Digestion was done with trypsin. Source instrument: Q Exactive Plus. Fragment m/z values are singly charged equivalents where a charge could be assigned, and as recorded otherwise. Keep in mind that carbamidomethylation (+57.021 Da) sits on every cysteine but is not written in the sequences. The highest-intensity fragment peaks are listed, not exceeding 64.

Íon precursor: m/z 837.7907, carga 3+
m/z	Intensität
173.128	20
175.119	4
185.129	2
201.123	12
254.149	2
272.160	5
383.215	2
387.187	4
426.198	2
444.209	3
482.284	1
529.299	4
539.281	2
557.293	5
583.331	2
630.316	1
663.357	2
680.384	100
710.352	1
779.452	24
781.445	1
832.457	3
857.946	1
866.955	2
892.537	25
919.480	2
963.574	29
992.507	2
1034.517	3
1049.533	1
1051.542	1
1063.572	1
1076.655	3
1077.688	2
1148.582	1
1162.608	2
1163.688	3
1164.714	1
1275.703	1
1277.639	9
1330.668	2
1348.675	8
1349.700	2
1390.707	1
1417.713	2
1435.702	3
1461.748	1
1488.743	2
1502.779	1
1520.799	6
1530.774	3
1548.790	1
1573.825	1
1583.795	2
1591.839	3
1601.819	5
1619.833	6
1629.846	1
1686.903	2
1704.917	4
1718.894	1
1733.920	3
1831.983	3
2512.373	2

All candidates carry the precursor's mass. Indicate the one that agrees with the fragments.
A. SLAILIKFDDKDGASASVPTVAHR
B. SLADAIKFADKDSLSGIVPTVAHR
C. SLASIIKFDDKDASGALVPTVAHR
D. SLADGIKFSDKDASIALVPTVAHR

Choose D, SLADGIKFSDKDASIALVPTVAHR. Series b and y, matched ions: 10 for A, 13 for B, 14 for C and 26 for D.

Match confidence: 0.99
Fragment annotation:
m/z 175.119: y1
m/z 383.215: y3
m/z 482.284: y4
m/z 583.331: y5
m/z 680.384: y6
m/z 779.452: y7
m/z 892.537: y8
m/z 963.574: y9
m/z 1076.655: y10
m/z 1163.688: y11
m/z 201.123: b2
m/z 272.160: b3
m/z 387.187: b4
m/z 444.209: b5
m/z 557.293: b6
m/z 832.457: b8
m/z 919.480: b9
m/z 1034.517: b10
m/z 1162.608: b11
m/z 1277.639: b12
m/z 1348.675: b13
m/z 1435.702: b14
m/z 1548.790: b15
m/z 1619.833: b16
m/z 866.955: b17 2+
m/z 1831.983: b18
m/z 663.357: y6-NH3
m/z 254.149: b3-H2O
m/z 426.198: b5-H2O
m/z 539.281: b6-H2O
m/z 630.316: b12-H2O 2+
m/z 1330.668: b13-H2O
m/z 1530.774: b15-H2O
m/z 1601.819: b16-H2O
m/z 857.946: b17-H2O 2+
m/z 173.128: a2
m/z 529.299: a6
m/z 1520.799: a15
m/z 1591.839: a16
m/z 185.129: internal-LA